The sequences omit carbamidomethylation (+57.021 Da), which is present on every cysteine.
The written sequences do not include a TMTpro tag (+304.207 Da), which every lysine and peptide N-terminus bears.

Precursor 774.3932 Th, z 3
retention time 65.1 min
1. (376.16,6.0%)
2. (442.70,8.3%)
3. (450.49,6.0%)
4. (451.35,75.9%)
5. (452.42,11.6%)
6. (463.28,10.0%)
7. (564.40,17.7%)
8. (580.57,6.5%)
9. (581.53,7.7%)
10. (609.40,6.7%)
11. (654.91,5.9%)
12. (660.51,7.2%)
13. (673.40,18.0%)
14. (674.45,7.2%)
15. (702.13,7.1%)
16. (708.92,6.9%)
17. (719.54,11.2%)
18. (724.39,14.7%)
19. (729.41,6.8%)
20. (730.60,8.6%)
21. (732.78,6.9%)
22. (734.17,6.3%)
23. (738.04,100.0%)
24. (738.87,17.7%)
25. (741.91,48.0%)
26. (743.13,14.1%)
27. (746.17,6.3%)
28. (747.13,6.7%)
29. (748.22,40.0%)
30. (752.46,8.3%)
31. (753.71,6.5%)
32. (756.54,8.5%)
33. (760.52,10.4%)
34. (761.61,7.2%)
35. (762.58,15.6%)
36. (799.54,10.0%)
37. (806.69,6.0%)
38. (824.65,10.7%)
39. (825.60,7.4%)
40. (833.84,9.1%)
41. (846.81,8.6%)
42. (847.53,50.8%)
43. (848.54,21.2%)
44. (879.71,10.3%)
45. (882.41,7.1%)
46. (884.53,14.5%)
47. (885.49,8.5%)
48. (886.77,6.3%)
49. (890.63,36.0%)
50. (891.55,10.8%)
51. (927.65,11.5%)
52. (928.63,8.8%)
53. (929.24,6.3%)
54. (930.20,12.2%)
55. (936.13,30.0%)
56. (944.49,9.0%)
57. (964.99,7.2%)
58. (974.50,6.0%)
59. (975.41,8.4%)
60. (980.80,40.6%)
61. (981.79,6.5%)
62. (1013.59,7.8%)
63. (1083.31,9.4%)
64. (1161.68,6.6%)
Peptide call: ASPLSSPGCFECCIK, 99%
Mods: only the fixed ones | Calculated monoisotopic mass: 2320.1511 Da | Explained intensity: 50% | Bonds covered: 12 of 14 | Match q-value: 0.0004 | Measured neutral mass: 2320.158 Da | Order not fixed by the main ion series: P3-L4, G8-C9
Fragment assignments:
1. (376.16,6.0%) = b1
2. (442.70,8.3%) = none
3. (450.49,6.0%) = none
4. (451.35,75.9%) = y1
5. (452.42,11.6%) = y1 M+1
6. (463.28,10.0%) = b2
7. (564.40,17.7%) = y2
8. (580.57,6.5%) = none
9. (581.53,7.7%) = none
10. (609.40,6.7%) = none
11. (654.91,5.9%) = b10^2+
12. (660.51,7.2%) = none
13. (673.40,18.0%) = b4
14. (674.45,7.2%) = b4 M+1
15. (702.13,7.1%) = none
16. (708.92,6.9%) = none
17. (719.54,11.2%) = b11^2+
18. (724.39,14.7%) = y3
19. (729.41,6.8%) = none
20. (730.60,8.6%) = none
21. (732.78,6.9%) = none
22. (734.17,6.3%) = none
23. (738.04,100.0%) = y9^2+
24. (738.87,17.7%) = none
25. (741.91,48.0%) = none
26. (743.13,14.1%) = none
27. (746.17,6.3%) = none
28. (747.13,6.7%) = none
29. (748.22,40.0%) = none
30. (752.46,8.3%) = none
31. (753.71,6.5%) = none
32. (756.54,8.5%) = none
33. (760.52,10.4%) = b5
34. (761.61,7.2%) = none
35. (762.58,15.6%) = none
36. (799.54,10.0%) = b12^2+
37. (806.69,6.0%) = none
38. (824.65,10.7%) = none
39. (825.60,7.4%) = none
40. (833.84,9.1%) = none
41. (846.81,8.6%) = none
42. (847.53,50.8%) = b6
43. (848.54,21.2%) = b6 M+1
44. (879.71,10.3%) = b13^2+
45. (882.41,7.1%) = none
46. (884.53,14.5%) = y4
47. (885.49,8.5%) = y4 M+1
48. (886.77,6.3%) = none
49. (890.63,36.0%) = none
50. (891.55,10.8%) = none
51. (927.65,11.5%) = none
52. (928.63,8.8%) = none
53. (929.24,6.3%) = none
54. (930.20,12.2%) = y13^2+
55. (936.13,30.0%) = b14^2+
56. (944.49,9.0%) = b7
57. (964.99,7.2%) = none
58. (974.50,6.0%) = none
59. (975.41,8.4%) = none
60. (980.80,40.6%) = none
61. (981.79,6.5%) = none
62. (1013.59,7.8%) = y5
63. (1083.31,9.4%) = none
64. (1161.68,6.6%) = b9

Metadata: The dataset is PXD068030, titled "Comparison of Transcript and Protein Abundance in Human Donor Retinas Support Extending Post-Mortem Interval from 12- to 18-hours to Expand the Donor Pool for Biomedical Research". Organism of origin: Homo sapiens. Recorded for this sample: material: retina (macular punch inferior to fovea); mixed in multiplex: post-mortem interval 12 h and 18 h, 7 donors; fraction: high pH fraction 28% acetonitrile. The protein sample was treated with trypsin for digestion. Mass spectrometer: Orbitrap Eclipse. Fragmentation method: CID. Fragment m/z values are accurate only to about 0.5.